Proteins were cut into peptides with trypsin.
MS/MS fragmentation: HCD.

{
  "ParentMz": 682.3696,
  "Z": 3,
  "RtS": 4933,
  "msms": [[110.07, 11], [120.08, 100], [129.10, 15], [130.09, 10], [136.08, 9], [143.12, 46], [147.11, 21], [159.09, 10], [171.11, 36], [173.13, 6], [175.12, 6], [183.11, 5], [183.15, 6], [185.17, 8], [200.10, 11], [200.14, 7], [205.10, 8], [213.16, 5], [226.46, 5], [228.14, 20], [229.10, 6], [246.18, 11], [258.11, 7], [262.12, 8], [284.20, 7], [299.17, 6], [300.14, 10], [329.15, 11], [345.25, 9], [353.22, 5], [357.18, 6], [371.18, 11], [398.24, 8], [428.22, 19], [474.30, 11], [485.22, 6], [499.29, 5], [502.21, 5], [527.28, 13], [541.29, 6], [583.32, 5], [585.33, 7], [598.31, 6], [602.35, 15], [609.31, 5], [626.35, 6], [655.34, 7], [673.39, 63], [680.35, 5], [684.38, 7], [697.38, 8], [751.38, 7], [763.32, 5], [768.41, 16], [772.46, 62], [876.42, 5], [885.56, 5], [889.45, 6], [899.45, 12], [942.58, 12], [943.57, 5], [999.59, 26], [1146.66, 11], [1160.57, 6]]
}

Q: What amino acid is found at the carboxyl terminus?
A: Lysine [K].

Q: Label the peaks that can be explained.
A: 120.08 imm F, 673.39 y6, 772.46 y7, 143.12 a2, 171.11 b2, 999.59 y10, 147.11 y1, 228.14 int. LN, 428.22 int. GQEL, 768.41 b8, 129.10 y1-H2O, 899.45 b9, 246.18 y2, 371.18 int. PMAA, 1146.66 y11, 300.14 int. PMA, 130.09 y1-NH3, 697.38 b7, 262.12 int. FGG, 185.17 int. VL-CO, 205.10 int. FG, 398.24 b4, 258.11 int. QE, 200.14 int. LN-CO, 284.20 b3, 751.38 b8-NH3, 1160.57 b12, 680.35 b7-NH3, 213.16 int. VL, 609.31 b6-NH3

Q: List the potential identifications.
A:
  AVLNPMAAMFGGIVGQELVK	high

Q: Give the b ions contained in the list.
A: b2, b3, b4, b7, b8, b9 and b12.

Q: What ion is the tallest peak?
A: The ion at m/z 120.08 is imm F, corresponding to the immonium ion of phenylalanine.

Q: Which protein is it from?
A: E1 ubiquitin-activating enzyme (CFC21_061955, A0A9R1GWA5), residues 398 to 417.

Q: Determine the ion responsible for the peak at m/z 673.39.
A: Peak m/z 673.39 -> y6: the last 6 residues (GQELVK), charge 1+.